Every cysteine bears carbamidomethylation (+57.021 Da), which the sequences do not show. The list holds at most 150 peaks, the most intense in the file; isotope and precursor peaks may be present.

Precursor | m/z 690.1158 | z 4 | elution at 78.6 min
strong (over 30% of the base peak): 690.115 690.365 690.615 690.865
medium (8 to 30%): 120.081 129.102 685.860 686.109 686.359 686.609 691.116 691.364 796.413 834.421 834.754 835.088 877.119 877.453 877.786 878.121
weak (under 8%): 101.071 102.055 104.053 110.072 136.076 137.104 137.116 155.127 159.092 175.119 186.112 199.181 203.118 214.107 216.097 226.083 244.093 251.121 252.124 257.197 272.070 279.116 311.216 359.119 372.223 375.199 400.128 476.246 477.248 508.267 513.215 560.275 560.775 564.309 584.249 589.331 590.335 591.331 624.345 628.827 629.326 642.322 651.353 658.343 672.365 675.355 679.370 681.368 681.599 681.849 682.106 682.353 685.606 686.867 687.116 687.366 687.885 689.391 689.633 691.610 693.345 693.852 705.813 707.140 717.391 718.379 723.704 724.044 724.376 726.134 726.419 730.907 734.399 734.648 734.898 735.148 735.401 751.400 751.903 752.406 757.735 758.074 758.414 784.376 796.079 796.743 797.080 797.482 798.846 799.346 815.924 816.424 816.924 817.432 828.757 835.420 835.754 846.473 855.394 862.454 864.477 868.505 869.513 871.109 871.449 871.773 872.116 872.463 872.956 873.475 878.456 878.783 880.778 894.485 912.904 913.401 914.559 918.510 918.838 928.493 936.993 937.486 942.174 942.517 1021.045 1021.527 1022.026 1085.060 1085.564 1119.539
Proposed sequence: KKDDRIEELEEALRESVQITAER - high, 99%
Modifications: none | Share of listed intensity explained: 74% | Protein: ELKS/Rab6-interacting/CAST family member 1 (ERC1, Q8IUD2) | Residues: 834-856
Interpreted peaks: 101.071 -> imm. Q, 102.055 -> imm. E, 129.102 -> b(2)(2+), 175.119 -> y(1), 257.197 -> b(2), 372.223 -> b(3), 375.199 -> y(3), 476.246 -> y(4), 477.248 -> y(4) iso1, 564.309 -> b(9)(2+), 589.331 -> y(5), 590.335 -> y(5) iso1, 628.827 -> b(10)(2+), 629.326 -> b(10)(2+) iso1, 685.606 -> prec-H2O(4+), 685.860 -> prec-NH3(4+), 686.109 -> prec-NH3(4+) iso1, 686.359 -> prec-NH3(4+) iso2, 686.609 -> prec-NH3(4+) iso3, 690.115 -> prec(4+), 690.365 -> prec(4+) iso1, 690.615 -> prec(4+) iso2, 690.865 -> prec(4+) iso3, 693.345 -> b(11)(2+), 693.852 -> b(11)(2+) iso1, 717.391 -> y(6), 723.704 -> b(18)(3+), 724.044 -> b(18)(3+) iso1, 724.376 -> b(18)(3+) iso2, 751.400 -> y(13)(2+), 751.903 -> y(13)(2+) iso1, 752.406 -> y(13)(2+) iso2, 757.735 -> y(19)(3+), 758.074 -> y(19)(3+) iso1, 758.414 -> y(19)(3+) iso2, 796.079 -> y(20)(3+), 796.413 -> y(20)(3+) iso1, 796.743 -> y(20)(3+) iso2, 797.080 -> y(20)(3+) iso3, 815.924 -> y(14)(2+), 816.424 -> y(14)(2+) iso1, 816.924 -> y(14)(2+) iso2, 817.432 -> y(14)(2+) iso3, 834.421 -> y(21)(3+), 834.754 -> y(21)(3+) iso1, 835.088 -> y(21)(3+) iso2, 835.420 -> y(21)(3+) iso3, 872.463 -> y(15)(2+), 877.119 -> y(22)(3+), 877.453 -> y(22)(3+) iso1, 877.786 -> y(22)(3+) iso2, 878.121 -> y(22)(3+) iso3, 936.993 -> y(16)(2+), 1085.060 -> b(18)(2+), 1085.564 -> b(18)(2+) iso1

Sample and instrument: This one is from Homo sapiens. Experimental condition: extract: whole proteome; method: triplex SILAC (light/medium/heavy), basic reversed-phase fractionation, Q Exactive; silac mix: light DMSO, medium lenalidomide 1 uM, heavy lenalidomide 10 uM; fraction: 04. Proteins were cut into peptides with trypsin. Fragmentation was carried out by HCD.